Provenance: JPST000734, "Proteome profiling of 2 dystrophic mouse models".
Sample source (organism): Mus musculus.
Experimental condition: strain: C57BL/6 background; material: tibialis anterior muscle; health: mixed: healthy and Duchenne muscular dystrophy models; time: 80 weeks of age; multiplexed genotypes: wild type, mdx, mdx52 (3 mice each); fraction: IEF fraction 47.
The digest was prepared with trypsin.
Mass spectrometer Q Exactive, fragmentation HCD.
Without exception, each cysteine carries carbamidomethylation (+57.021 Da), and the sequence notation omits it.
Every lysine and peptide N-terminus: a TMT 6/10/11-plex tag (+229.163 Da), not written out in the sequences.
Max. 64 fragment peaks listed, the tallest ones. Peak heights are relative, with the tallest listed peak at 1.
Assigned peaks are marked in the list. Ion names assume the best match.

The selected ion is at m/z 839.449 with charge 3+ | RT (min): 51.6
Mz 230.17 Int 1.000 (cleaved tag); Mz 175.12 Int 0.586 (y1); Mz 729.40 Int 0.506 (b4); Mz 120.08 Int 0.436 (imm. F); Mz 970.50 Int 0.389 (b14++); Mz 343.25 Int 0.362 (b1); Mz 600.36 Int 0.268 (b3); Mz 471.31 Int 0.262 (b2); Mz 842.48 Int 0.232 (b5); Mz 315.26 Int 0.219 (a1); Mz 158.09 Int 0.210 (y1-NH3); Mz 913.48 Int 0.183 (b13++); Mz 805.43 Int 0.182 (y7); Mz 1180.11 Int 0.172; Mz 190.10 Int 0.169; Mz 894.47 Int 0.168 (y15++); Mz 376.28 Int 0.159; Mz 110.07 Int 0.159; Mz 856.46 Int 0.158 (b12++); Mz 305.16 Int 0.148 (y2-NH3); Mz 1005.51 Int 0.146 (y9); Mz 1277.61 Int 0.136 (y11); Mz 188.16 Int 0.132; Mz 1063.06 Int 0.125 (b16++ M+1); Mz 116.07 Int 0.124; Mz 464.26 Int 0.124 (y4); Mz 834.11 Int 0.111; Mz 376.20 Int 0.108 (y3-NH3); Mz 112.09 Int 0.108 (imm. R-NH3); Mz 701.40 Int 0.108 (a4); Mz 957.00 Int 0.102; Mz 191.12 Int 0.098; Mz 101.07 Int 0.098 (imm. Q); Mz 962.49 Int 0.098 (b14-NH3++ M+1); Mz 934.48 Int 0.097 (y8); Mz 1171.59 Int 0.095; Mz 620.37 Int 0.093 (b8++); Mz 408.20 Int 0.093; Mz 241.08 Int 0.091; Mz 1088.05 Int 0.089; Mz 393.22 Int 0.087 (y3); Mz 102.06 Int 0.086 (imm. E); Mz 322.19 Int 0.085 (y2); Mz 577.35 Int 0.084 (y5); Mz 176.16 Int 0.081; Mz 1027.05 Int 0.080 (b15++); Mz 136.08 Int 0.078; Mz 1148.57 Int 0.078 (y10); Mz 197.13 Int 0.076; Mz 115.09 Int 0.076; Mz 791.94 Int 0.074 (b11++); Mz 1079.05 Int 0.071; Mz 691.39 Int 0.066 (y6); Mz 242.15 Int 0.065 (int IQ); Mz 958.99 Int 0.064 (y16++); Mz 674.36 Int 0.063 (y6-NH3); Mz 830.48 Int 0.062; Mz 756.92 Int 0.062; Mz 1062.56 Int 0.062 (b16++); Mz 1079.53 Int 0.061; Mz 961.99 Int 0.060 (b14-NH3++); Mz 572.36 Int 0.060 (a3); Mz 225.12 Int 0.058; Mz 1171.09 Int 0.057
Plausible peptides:
#1 LQEEIQLREE[Methyl]AENNLAAFR	80%
#2 LQEEIQLRE[Methyl]EAENNLAAFR	5%
Source protein: Desmin (Des, P31001)
Position in protein: 193-211
Measured neutral mass: 2515.325 Da